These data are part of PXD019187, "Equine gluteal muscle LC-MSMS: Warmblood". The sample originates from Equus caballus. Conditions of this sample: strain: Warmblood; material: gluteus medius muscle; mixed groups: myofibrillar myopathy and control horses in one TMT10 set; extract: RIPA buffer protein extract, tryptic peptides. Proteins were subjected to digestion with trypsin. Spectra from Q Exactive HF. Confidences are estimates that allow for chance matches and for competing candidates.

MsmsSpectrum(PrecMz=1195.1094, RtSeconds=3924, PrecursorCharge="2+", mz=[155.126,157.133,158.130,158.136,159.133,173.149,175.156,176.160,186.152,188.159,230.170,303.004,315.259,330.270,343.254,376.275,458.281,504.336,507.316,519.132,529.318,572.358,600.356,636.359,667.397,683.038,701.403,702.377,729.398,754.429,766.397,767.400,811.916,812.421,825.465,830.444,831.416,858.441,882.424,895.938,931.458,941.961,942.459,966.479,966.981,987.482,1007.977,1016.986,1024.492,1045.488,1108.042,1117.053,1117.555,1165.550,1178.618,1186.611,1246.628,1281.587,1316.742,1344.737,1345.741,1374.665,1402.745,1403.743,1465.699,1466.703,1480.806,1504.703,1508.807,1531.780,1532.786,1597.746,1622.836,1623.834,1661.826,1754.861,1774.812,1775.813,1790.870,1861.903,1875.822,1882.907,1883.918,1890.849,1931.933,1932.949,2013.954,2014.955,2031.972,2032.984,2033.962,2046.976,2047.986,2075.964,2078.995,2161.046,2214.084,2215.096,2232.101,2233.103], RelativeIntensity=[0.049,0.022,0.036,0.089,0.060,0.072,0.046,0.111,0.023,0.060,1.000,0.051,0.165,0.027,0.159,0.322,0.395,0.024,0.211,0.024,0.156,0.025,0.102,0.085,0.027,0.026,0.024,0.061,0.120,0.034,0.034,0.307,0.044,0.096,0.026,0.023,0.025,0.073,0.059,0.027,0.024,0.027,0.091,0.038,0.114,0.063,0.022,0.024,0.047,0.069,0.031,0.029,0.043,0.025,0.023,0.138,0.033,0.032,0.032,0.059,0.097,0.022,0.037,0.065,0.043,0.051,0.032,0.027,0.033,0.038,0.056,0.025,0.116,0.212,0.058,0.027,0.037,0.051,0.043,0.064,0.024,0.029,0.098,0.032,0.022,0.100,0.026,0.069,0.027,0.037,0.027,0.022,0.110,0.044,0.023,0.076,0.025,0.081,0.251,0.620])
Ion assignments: 376.28 [y1 +K[TMT6plex]], 507.32 [y2 +M], 636.36 [y3 +E], 767.40 [y4 +M], 882.42 [y5 +D], 1045.49 [y6 +Y], 1402.75 [y7 +K[TMT6plex]], 1531.78 [y8 +E], 766.40 [y8 2+], 1931.93 [y12], 966.48 [y12 2+], 2046.98 [y13 +D], 343.25 [b1 +[TMT6plex]-I], 458.28 [b2 +D], 529.32 [b3 +A], 600.36 [b4 +A], 729.40 [b5 +E], 858.44 [b6 +E], 987.48 [b7 +E], 1344.74 [b8 +K[TMT6plex]], 1622.84 [b10 +YD], 811.92 [b10 2+], 1882.91 [b12 +ME], 941.96 [b12 2+], 2013.95 [b13 +M], 315.26 [a1], 572.36 [a4], 701.40 [a5], 830.44 [a6], 1316.74 [a8], 1186.61 [parent-NH3 2+], 230.17 [tag ion], 1345.74 [b8 13C], 1532.79 [y8 13C], 1623.83 [b10 13C]
ID: [TMT6plex]-IDAAEEEK[TMT6plex]YDMEMK[TMT6plex]
Match confidence: 99%
PTMs: a TMT 6/10/11-plex tag on the N-terminus, a TMT 6/10/11-plex tag on K8 and a TMT 6/10/11-plex tag on K14 | Elemental formula: C95[13C]12H172N19[15N]3O34S2 | Precursor mass error: -5.0 ppm | Precursor neutral mass: 2388.204 Da | Stretches of unproven order: none